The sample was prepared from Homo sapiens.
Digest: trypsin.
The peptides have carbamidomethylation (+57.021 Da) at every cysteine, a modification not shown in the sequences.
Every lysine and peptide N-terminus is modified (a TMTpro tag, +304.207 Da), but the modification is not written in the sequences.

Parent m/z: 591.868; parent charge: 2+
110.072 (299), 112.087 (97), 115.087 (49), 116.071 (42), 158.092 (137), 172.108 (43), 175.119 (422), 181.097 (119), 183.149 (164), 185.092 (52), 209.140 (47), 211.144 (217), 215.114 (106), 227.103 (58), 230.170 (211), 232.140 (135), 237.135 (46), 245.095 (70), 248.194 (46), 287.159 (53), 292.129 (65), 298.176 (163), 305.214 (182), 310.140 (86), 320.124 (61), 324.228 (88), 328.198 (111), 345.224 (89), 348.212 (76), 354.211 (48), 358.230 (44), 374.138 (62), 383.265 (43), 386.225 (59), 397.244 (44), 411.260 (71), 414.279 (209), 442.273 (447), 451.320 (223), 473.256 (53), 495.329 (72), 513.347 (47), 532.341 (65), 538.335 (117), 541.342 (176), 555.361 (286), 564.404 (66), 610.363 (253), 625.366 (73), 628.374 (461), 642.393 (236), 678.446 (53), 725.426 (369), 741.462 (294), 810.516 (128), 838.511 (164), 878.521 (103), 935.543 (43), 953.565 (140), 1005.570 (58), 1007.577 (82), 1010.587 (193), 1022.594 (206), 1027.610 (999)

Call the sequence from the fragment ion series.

The neutral mass calculated from the precursor m/z 591.868 and charge 2+ is 1181.721 Da.

From the C-terminus, the y series, with water plus one proton (19.018) as its origin:
y1 175.119: +156.101 = R
y2 232.140: +57.021 = G
y3 345.224: +113.084 = L/I
y5 555.361: +210.137 = a gap that could be L/I + P
y6 642.393: +87.032 = S
y7 741.462: +99.069 = V
From the last y ion up to MH+: 441.27 = H with the terminal +304.21

b ions: N-terminus first, starting mass one proton (1.007):
b1 442.273: +441.266 = H with the terminal +304.21
b2 541.342: +99.069 = V
b3 628.374: +87.032 = S
b4 725.426: +97.052 = P
b5 838.511: +113.085 = L/I
What is left from the last b ion to MH+ less water: 326.21 = a stretch that the mass alone does not identify

Match = HVSPLIGR, mass (calc.) = 1181.721 Da. The ladders do not distinguish L from I.

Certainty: 99%
Matched peaks: 110.072 -> immonium H | 112.087 -> immonium R-NH3 | 158.092 -> y1-NH3 | 175.119 -> y1 | 183.149 -> int(PL-CO) | 185.092 -> int(SP) | 211.144 -> int(PL) | 215.114 -> y2-NH3 | 232.140 -> y2 | 298.176 -> int(SPL) | 305.214 -> intact tag | 324.228 -> int(PLI) | 328.198 -> y3-NH3 | 345.224 -> y3 | 354.211 -> b4-H2O 2+ | 397.244 -> int(VSPL) | 411.260 -> int(SPLI) | 414.279 -> a1 | 442.273 -> b1 | 513.347 -> a2 | 538.335 -> y5-NH3 | 541.342 -> b2 | 555.361 -> y5 | 610.363 -> b3-H2O | 625.366 -> y6-NH3 | 628.374 -> b3 | 642.393 -> y6 | 725.426 -> b4 | 741.462 -> y7 | 810.516 -> a5 | 838.511 -> b5